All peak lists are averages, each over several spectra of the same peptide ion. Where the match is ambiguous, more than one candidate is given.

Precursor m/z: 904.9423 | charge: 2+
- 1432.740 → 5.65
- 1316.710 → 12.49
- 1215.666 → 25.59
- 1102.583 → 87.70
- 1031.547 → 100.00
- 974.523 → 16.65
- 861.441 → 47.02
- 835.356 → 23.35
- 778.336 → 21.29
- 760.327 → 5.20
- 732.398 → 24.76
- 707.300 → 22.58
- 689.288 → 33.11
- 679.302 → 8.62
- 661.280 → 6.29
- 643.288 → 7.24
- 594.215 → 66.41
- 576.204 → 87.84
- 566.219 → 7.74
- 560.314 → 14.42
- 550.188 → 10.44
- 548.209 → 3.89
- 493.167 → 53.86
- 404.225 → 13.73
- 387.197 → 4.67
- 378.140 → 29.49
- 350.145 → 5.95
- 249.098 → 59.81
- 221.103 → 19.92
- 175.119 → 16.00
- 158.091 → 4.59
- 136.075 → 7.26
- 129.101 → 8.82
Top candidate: E(pyro)HEDTLAGIEATGVTQR, 99%
Modified residues: cyclisation to pyroglutamate on E1
Elemental formula: C75H121N23O29
Calculated monoisotopic mass: 1807.8701 Da
Matched intensity: 94%
Organism: Escherichia coli
Order taken from the database: E1-H2, A11-T12, G13-V14, T15-Q16
Interpreted peaks:
* 158.091 = y(1)-NH3
* 175.119 = y(1)
* 221.103 = a(2)
* 249.098 = b(2)
* 350.145 = a(3)
* 378.140 = b(3)
* 387.197 = y(3)-NH3
* 404.225 = y(3)
* 493.167 = b(4)
* 560.314 = y(5)
* 566.219 = a(5)
* 576.204 = b(5)-H2O
* 594.215 = b(5)
* 679.302 = a(6)
* 689.288 = b(6)-H2O
* 707.300 = b(6)
* 732.398 = y(7)
* 760.327 = b(7)-H2O
* 778.336 = b(7)
* 835.356 = b(8)
* 861.441 = y(8)
* 974.523 = y(9)
* 1031.547 = y(10)
* 1102.583 = y(11)
* 1215.666 = y(12)
* 1316.710 = y(13)

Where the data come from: Sample: Escherichia coli. Method used for fragmentation: HCD.